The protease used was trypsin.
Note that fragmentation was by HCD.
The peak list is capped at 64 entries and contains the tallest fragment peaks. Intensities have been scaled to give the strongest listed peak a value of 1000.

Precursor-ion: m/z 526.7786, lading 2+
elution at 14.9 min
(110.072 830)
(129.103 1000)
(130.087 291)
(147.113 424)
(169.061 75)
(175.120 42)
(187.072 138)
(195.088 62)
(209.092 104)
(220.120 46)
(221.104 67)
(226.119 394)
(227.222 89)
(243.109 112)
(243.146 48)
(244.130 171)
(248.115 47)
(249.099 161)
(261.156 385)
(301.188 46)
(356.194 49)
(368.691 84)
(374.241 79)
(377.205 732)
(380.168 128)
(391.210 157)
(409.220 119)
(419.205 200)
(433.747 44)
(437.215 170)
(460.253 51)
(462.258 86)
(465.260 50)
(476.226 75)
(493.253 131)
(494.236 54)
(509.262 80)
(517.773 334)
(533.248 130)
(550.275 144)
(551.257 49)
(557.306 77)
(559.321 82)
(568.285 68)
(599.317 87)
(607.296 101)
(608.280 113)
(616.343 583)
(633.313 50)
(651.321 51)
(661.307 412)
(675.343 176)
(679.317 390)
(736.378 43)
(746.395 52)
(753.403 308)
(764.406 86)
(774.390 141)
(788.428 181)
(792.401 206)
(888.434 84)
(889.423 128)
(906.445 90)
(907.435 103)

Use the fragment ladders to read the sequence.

The precursor's neutral mass is 1051.543 Da, given m/z 526.7786 and charge 2+.

y series from the C-terminal end, starting value H2O + H+ (19.018):
y1 147.113: +128.095 = K
y2 261.156: +114.043 = N
y3 374.241: +113.085 = L/I
y5 559.321: +185.080 = a gap (could be A + N, or G + Q, in either order)
y6 616.343: +57.022 = G
y7 753.403: +137.060 = H
Interval from the last y ion to the full peptide (MH+): 299.15 = a gap (could be L/I + W, in either order)

For the b series, read from the N-terminus and start from a proton (1.007):
b? 187.072: +186.065 = a gap (could be W, or A + D, or E + G, in either order)
b? 437.215: +250.143 = a gap (could be H + L/I, in either order)
b? 494.236: +57.021 = G
b? 551.257: +57.021 = G
b? 679.317: +128.060 = Q
b? 792.401: +113.084 = L/I
b? 906.445: +114.044 = N
MH+ less water exceeds the last b ion by 128.09, corresponding to K

Joining the ladders at b 187.072 and y 753.403: 113.08 = L/I

Result: <gap 186.065>LHGGQLNK, incomplete where a mass is shown. Mass does not tell L from I, so L stands for either.

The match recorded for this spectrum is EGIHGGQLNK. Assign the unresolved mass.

186.065: EG, 186.064 by calculation
Peptide mass: 1051.541 Da (calculated).

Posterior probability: 0.99
Assignments:
110.072 → imm H
129.103 → y1-H2O
130.087 → y1-NH3
147.113 → y1
169.061 → b2-H2O
187.072 → b2
195.088 → int. HG
243.109 → int. GGQ
243.146 → y2-H2O
244.130 → y2-NH3
261.156 → y2
356.194 → int. QLN
368.691 → y7-NH3++
374.241 → y3
377.205 → y7++
380.168 → int. HGGQ
409.220 → a4
419.205 → b4-H2O
433.747 → y8++
437.215 → b4
462.258 → y9++
476.226 → b5-H2O
494.236 → b5
517.773 → precursor-H2O++
533.248 → b6-H2O
551.257 → b6
559.321 → y5
599.317 → y6-NH3
616.343 → y6
651.321 → a7
661.307 → b7-H2O
679.317 → b7
736.378 → y7-NH3
753.403 → y7
764.406 → a8
774.390 → b8-H2O
792.401 → b8
888.434 → b9-H2O
889.423 → b9-NH3
906.445 → b9